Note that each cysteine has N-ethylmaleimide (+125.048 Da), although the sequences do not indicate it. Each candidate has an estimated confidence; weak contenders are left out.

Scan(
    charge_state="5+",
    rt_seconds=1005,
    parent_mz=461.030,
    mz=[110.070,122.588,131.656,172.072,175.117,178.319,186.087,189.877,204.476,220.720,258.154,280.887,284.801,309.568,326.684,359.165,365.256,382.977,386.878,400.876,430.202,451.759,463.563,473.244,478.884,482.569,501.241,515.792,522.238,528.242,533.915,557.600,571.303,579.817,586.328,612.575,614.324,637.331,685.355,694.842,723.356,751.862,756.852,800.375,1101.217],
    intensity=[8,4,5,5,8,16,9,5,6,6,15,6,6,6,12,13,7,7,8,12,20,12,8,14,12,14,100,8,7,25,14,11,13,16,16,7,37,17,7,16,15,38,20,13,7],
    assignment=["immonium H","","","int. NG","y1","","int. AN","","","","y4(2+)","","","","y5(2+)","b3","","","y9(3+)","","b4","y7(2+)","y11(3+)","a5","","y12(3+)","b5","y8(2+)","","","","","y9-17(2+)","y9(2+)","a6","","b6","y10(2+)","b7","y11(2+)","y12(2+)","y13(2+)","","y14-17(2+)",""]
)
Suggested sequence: RSDAAIANGGDDQQHIHPSRR (very high)
Modifications: none; Elemental formula: C92H149N37O33; Intensity explained: 70%; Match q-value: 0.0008; Protein's organism: Rhodotorula toruloides; Measured neutral mass: 2300.114 Da

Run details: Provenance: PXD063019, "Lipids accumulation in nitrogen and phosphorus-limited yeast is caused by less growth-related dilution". Species listed for the study: Yarrowia lipolytica and Rhodotorula toruloides. Recorded for this sample: strain: IFO0880; material: cells; method: label-free data-dependent acquisition, Orbitrap Fusion Lumos. Protein digestion was performed with trypsin. These are HCD spectra.